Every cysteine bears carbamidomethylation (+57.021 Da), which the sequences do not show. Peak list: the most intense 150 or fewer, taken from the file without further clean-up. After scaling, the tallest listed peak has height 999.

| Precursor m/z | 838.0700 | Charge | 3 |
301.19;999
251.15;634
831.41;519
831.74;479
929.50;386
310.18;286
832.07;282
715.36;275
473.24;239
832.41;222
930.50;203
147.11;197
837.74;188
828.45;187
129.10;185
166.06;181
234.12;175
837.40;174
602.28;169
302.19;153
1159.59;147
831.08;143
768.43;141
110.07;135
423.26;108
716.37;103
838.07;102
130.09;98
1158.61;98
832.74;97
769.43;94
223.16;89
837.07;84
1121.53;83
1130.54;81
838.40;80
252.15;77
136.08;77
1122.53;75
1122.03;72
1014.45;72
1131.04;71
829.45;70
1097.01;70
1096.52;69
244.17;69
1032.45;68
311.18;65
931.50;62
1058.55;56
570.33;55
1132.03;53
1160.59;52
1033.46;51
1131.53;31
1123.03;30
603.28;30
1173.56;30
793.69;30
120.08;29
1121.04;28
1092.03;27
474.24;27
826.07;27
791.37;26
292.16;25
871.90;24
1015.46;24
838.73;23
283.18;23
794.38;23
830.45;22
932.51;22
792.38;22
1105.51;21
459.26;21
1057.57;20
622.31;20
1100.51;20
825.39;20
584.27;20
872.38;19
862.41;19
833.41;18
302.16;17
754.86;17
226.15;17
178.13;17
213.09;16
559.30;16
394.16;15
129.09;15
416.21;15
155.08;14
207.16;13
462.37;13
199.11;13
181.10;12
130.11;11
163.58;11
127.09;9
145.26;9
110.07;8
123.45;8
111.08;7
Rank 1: (+42.01)-TWENENKIHCTQTLLEGDGPK
Conf.: probable, 90%
Modifications: acetylation on the N-terminus
Chemical formula: C107H166N30O38S
Precursor mass error: +7.2 ppm
Share of listed intensity explained: 47%
Protein match: Cellular retinoic acid-binding protein 1 (CRABP1, P29762)
Protein's organism: Homo sapiens
Neutral mass: 2511.188 Da
Order taken from the database: T1-W2, E3-C10, T11-Q12
Marked peaks:
mz,ion
147.11,y1
244.17,y2
301.19,y3
416.21,y4
473.24,y5
602.28,y6
715.36,y7
828.45,y8
929.50,y9
1158.61,y11
1092.03,y19²⁺
129.10,y1-H2O
130.09,y1-NH3
226.15,y2-H2O
283.18,y3-H2O
584.27,y6-H2O
127.09,internal-GP-CO
155.08,internal-GP
223.16,internal-IH-CO
251.15,internal-IH
110.07,immonium H
111.08,immonium H isotope
130.11,y1-H2O isotope
252.15,internal-IH isotope
302.19,y3 isotope
474.24,y5 isotope
603.28,y6 isotope
716.37,y7 isotope
829.45,y8 isotope
930.50,y9 isotope
931.50,y9 2nd isotope
932.51,y9 3rd isotope

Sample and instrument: This sample is of Homo sapiens origin. Method used for fragmentation: HCD.